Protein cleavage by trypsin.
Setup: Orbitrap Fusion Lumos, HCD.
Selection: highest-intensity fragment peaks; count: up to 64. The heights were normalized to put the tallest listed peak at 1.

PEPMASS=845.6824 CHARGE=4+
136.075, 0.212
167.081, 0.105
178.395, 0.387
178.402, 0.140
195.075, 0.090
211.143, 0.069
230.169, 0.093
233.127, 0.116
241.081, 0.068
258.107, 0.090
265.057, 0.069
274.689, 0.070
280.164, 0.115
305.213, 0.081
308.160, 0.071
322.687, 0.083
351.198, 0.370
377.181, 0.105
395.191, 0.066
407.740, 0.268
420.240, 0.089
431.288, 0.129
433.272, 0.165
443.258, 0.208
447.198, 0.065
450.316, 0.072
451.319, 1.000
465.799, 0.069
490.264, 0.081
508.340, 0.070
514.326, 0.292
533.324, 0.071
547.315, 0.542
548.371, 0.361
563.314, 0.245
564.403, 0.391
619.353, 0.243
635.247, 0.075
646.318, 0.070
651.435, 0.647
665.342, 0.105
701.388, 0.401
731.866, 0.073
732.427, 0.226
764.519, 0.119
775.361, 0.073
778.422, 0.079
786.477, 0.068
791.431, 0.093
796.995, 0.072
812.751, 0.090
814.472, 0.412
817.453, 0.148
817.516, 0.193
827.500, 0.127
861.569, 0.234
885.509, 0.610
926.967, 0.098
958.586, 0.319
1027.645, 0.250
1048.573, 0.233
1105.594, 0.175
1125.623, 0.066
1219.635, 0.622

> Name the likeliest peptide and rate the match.
[+304.2071]-QNPGLAYGNPYSGIQESSSPS[+79.9663]PLSIK[+304.2071] (confident)

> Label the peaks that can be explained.
y1 451.32 | y2 564.40 | y3 651.44 | y4 764.52 | y5 861.57 | y5^2 431.29 | y7 1125.62 | y7^2 563.31 | b1 433.27 | b2 547.32 | b4 701.39 | b5 814.47 | b6 885.51 | b7 1048.57 | b8 1105.59 | b9 1219.64 | y6-98^2 465.80 | y7-98 1027.65 | y7-98^2 514.33 | a5 786.48 | internal-PL 211.14 | internal-QE 258.11 | internal-PS[+79.9663] 265.06 | internal-PYSGIQ 646.32 | immonium Y 136.08 | intact tag 305.21

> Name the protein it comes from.
Calcium-binding and coiled-coil domain-containing protein 2 (CALCOCO2, Q13137), residues 370 to 395.